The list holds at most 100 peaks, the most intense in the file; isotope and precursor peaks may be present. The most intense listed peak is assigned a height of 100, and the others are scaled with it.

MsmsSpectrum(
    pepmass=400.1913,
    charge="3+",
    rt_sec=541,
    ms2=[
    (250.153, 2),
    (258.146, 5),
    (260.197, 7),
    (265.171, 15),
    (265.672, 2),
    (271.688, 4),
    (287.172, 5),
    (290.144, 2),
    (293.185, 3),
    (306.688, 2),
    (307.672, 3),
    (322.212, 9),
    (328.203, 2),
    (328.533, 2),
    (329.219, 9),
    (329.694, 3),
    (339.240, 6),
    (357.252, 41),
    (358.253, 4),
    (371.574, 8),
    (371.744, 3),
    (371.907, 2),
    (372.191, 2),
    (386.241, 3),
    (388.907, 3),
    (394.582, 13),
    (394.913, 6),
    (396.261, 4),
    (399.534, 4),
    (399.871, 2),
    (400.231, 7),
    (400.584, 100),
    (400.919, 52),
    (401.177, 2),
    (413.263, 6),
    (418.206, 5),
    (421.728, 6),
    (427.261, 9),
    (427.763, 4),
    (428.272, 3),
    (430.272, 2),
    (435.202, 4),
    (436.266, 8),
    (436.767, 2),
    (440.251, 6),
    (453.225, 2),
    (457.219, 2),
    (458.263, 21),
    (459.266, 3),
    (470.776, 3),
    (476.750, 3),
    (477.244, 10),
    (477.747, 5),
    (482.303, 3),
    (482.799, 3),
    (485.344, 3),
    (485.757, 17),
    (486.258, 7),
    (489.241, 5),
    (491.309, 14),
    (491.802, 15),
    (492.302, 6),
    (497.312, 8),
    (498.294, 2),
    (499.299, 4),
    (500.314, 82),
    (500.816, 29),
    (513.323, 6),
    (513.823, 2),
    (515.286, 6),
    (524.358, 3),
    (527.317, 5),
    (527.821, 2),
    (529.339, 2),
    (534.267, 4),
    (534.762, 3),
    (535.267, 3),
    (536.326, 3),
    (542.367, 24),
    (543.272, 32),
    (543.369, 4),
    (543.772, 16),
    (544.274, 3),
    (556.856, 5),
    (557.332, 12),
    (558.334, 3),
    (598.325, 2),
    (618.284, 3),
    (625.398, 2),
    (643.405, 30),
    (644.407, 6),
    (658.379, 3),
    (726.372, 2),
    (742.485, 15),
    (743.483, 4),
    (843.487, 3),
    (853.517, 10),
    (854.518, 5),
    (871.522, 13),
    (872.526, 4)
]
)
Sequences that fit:
- AHPFQEAQDR | 90%
Mods: none
Mass error: -0.5 ppm
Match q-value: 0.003
Stretches of unproven order: A1-F4, D9-R10
Fragment ions: 418.206 = y3 | 489.241 = y4 | 618.284 = y5 | 453.225 = b4 | 290.144 = y2

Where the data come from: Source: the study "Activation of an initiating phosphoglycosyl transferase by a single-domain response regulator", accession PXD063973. Sample from Myxococcus xanthus DK 1622. The sample: strain: DK1622 background; material: cells. The digest was prepared with trypsin. Tandem mass spectra were obtained on Orbitrap Exploris 480 by means of HCD fragmentation.